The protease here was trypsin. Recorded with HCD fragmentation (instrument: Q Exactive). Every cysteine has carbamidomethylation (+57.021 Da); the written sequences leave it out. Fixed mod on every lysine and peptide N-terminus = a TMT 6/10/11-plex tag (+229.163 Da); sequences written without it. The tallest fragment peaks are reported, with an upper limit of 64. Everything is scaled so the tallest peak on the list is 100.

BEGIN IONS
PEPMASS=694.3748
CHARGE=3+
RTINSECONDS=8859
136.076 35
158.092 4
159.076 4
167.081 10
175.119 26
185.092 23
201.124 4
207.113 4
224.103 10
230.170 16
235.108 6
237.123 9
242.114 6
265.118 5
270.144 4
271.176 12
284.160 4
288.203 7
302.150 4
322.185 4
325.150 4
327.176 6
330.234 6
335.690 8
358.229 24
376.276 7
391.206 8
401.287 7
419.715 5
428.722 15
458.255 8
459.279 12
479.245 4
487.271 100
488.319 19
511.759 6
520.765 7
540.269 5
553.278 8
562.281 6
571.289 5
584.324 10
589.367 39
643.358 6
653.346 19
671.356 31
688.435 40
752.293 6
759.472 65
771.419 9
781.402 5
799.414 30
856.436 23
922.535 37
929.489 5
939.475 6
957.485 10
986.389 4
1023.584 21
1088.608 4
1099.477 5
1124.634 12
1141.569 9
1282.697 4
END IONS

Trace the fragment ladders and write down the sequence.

Converting the precursor at m/z 694.3748 (3+) to neutral mass gives 2080.103 Da.

y series, read from the C-terminus, beginning at water plus a proton (19.018):
y1 175.119: +156.101 = R
y2 288.203: +113.084 = L/I
y3 401.287: +113.084 = L/I
y4 488.319: +87.032 = S
y5 589.367: +101.048 = T
y6 688.435: +99.068 = V
y7 759.472: +71.037 = A
y8 922.535: +163.063 = Y
y9 1023.584: +101.049 = T
y10 1124.634: +101.050 = T
y12 1282.697: +158.063 = tentatively A + S, or G + T, order unknown
Mass difference, last y ion to MH+: 798.41 = a gap (residues unknown)

b series, read from the N-terminus, starting from a proton (1.007):
b1 358.229: +357.222 = Q with the terminal +229.16
b2 487.271: +129.042 = E
b3 584.324: +97.053 = P
b4 671.356: +87.032 = S
b5 799.414: +128.058 = Q
b6 856.436: +57.022 = G
b7 957.485: +101.049 = T

QEPSQGTTTYAVTSILR is the matched peptide, and its calculated mass is 2080.100 Da. Telling L from I takes more than these masses.

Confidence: 99%
Fragment annotation:
y1: 175.119
y2: 288.203
y3: 401.287
y4: 488.319
y5: 589.367
y6: 688.435
y7: 759.472
y8: 922.535
y9: 1023.584
y10: 1124.634
y12: 1282.697
b1: 358.229
b2: 487.271
b3: 584.324
b4: 671.356
b5: 799.414
b6: 856.436
b7: 957.485
y1-NH3: 158.092
y2-NH3: 271.176
b4-H2O: 653.346
b5-H2O: 781.402
b7-H2O: 939.475
b9-H2O: 1141.569
a1: 330.234
a2: 459.279
a4: 643.358
a5: 771.419
a7: 929.489
GT internal: 159.076
PS-H2O internal: 167.081
PS internal: 185.092
VT internal: 201.124
YA-CO internal: 207.113
YA internal: 235.108
TY-CO internal: 237.123
TY internal: 265.118
immonium Y: 136.076
tag ion: 230.170